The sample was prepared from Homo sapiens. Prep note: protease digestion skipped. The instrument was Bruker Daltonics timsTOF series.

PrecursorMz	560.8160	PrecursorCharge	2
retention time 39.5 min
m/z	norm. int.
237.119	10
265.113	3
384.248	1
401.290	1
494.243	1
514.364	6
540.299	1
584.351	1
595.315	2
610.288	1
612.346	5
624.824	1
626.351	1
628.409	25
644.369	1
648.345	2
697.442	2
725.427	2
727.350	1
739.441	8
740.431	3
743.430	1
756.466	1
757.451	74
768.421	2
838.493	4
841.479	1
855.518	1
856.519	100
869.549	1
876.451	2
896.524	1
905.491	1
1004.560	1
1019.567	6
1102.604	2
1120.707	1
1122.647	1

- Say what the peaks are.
  401.290	y3 +RLL
514.364	y4 +L
628.409	y5 +N
757.451	y6 +E
856.519	y7 +V
1019.567	y8 +Y
265.113	b2 +TY
876.451	b7
739.441	y6-H2O
740.431	y6-NH3
838.493	y7-H2O
237.119	a2

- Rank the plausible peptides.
  - TYVENLRLL | 99%

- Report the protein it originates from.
  Nesprin-2 (SYNE2, Q8WXH0), residues 590 to 598.

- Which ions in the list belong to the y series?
  y3, y4, y5, y6, y7 and y8.